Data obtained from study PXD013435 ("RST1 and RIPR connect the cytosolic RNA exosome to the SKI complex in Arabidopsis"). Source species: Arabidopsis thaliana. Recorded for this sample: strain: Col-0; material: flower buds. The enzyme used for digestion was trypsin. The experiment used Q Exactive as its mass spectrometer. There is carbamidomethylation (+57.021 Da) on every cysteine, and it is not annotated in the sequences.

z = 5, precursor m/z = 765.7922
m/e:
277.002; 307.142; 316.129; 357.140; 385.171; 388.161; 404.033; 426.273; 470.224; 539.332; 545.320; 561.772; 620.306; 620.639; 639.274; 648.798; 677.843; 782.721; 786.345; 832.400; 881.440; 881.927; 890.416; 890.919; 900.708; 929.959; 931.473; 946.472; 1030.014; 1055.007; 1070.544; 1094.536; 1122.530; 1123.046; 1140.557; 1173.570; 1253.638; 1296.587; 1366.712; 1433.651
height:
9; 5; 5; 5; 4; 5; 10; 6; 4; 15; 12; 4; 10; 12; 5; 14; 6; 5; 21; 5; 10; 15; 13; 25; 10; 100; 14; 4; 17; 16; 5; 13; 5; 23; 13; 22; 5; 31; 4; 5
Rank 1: LLEGDPLKVDQSALTGESLPVTKHPGQEVFSGSTCK
Conf.: strong, 90%
Close rivals: none in contention
Modifications: only the fixed ones
Chemical formula: C166H270N44O57S
Calculated monoisotopic mass: 3823.9302 Da
Bond coverage: 12 of 35
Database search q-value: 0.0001
Peak labels: y17^2 = 929.96 | y12 = 1296.59 | y21^2 = 1123.05 | y22^2 = 1173.57 | y7 = 786.35 | y19^2 = 1030.01 | y12^2 = 648.80 | y20^2 = 1094.54 | y17^3+i = 620.64 | y16^2 = 881.44 | y17^3 = 620.31 | internal-PVTK = 426.27 | y6 = 639.27 | y13 = 1433.65 | y22^3 = 782.72 | y2 = 307.14 | b13 = 1366.71